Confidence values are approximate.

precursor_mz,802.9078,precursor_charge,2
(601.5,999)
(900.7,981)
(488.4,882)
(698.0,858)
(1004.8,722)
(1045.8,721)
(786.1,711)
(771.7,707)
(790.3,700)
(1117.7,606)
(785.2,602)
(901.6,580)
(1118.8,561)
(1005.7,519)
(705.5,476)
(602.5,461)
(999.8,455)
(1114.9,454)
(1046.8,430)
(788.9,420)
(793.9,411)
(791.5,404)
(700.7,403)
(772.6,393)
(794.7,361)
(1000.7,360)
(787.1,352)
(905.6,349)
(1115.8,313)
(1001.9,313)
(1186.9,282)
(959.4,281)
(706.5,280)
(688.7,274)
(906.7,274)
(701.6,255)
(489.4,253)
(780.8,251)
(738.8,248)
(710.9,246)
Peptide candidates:
* GQYAADVEAVINQAR [firm]
Chemical formula: C68H109N21O24 | Theoretical neutral mass: 1603.7954 Da | Precursor error: +3.5 ppm | Share of listed intensity explained: 57% | Backbone bonds with an ion: 7 of 14 | From protein: Acid phosphatase (SELMODRAFT_111877, D8S9K3) | Protein positions: 75-89 | Observed mass: 1603.801 Da | Order not fixed by the main ion series: G1-A5, N12-R15
Fragment ions: 488.4 [y4], 601.5 [y5], 700.7 [y6], 771.7 [y7], 900.7 [y8], 999.8 [y9], 1114.9 [y10], 705.5 [b7], 905.6 [b9], 1004.8 [b10], 1117.7 [b11], 688.7 [b7-NH3], 793.9 [precursor-H2O^2], 489.4 [y4+i], 602.5 [y5+i], 706.5 [b7+i], 772.6 [y7+i], 901.6 [y8+i], 1000.7 [y9+i], 1005.7 [b10+i], 1115.8 [y10+i]

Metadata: Sample source (organism): Selaginella moellendorffii. Sample details: run type: fraction series; material: green tissue; extract: native protein extract, size exclusion chromatography; fraction: SEC fraction 30. Proteolysis was carried out with trypsin. Tandem mass spectra were obtained on Orbitrap Fusion Lumos. Fragments were measured at unit resolution, so match them within 0.5 m/z.